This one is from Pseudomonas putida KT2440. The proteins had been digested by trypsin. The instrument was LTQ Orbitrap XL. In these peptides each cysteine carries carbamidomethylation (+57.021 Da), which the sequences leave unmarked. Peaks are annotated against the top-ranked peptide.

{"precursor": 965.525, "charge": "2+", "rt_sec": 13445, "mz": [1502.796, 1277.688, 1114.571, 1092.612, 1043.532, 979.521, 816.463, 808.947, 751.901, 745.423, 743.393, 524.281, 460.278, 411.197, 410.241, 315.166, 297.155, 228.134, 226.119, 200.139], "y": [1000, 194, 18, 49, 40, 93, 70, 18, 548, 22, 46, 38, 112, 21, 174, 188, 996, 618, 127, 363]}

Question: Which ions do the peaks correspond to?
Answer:
m/z 200.139: a(2)
m/z 226.119: internal-PQ
m/z 228.134: b(2)
m/z 297.155: b(3)-H2O
m/z 315.166: b(3)
m/z 410.241: b(4)-H2O
m/z 411.197: internal-PQGQ
m/z 460.278: y(4)
m/z 524.281: internal-PQGQL
m/z 743.393: y(13)-NH3^2
m/z 745.423: y(6)
m/z 751.901: y(13)^2
m/z 816.463: y(7)
m/z 979.521: y(8)
m/z 1092.612: y(9)
m/z 1277.688: y(11)
m/z 1502.796: y(13)

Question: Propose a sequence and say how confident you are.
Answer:
#1 NLSLPQGQLYAWVALEK 99%

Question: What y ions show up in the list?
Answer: y4, y6, y7, y8, y9, y11 and y13.

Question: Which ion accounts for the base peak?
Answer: m/z 1502.796 = y(13); the last 13 residues (PQGQLYAWVALEK), charge 1+.